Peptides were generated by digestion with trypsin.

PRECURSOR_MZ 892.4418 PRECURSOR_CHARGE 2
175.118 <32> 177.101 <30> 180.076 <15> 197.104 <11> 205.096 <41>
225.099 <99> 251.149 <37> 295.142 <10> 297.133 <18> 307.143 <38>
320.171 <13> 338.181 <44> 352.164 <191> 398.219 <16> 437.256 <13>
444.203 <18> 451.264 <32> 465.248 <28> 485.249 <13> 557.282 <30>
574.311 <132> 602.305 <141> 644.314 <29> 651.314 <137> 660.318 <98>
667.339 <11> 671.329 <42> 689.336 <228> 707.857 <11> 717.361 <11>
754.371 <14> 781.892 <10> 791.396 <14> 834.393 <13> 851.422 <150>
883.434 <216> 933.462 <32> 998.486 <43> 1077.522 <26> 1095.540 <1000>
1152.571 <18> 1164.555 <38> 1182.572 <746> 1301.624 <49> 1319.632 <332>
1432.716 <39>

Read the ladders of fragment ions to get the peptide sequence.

The precursor sits at m/z 892.4418 with charge 2+, so the neutral mass is 1782.869 Da.

y ladder (C-terminus first), start = water + proton (19.018):
y1 175.118: +156.100 = R
y2 338.181: +163.063 = Y
y3 451.264: +113.083 = L/I
y5 667.339: +216.075 = possibly C + L/I, or D + T, or E + S
y6 754.371: +87.032 = S
y7 851.422: +97.051 = P
y8 998.486: +147.064 = F
y9 1095.540: +97.054 = P
y10 1182.572: +87.032 = S
y11 1319.632: +137.060 = H
y12 1432.716: +113.084 = L/I
MH+ minus the last y ion: 351.16 = a stretch that the mass alone does not identify

From a start of one proton (1.007), the b ions read from the N-terminal end:
b2 205.096: +204.089 = possibly F + G
b3 352.164: +147.068 = F
b4 465.248: +113.084 = L/I
b5 602.305: +137.057 = H
b6 689.336: +87.031 = S
b8 933.462: +244.126 = possibly F + P, or L/I + M

Sequence with mass gaps: {204.089}FLHSPFPS{216.075}LYR. L stands for leucine or isoleucine, which have the same mass.

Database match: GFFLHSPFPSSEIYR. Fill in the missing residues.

204.089 = GF (calculated 204.090)
216.075 = SE (calculated 216.075)
The whole peptide comes to 1782.873 Da, against 1782.869 measured.

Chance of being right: 99%
Annotated peaks: 175.12 is y1, 338.18 is y2, 451.26 is y3, 667.34 is y5, 754.37 is y6, 851.42 is y7, 998.49 is y8, 1095.54 is y9, 1182.57 is y10, 1319.63 is y11, 660.32 is y11 2+, 1432.72 is y12, 205.10 is b2, 352.16 is b3, 465.25 is b4, 602.31 is b5, 689.34 is b6, 933.46 is b8, 320.17 is y2-H2O, 834.39 is y7-NH3, 1077.52 is y9-H2O, 1164.56 is y10-H2O, 1301.62 is y11-H2O, 651.31 is y11-H2O 2+, 707.86 is y12-H2O 2+, 671.33 is b6-H2O, 177.10 is a2, 437.26 is a4, 574.31 is a5, 883.43 is precursor-H2O 2+, 197.10 is int. HS-CO, 225.10 is int. HS, 251.15 is int. LH, 295.14 is int. FF, 398.22 is int. FLH, 485.25 is int. FLHS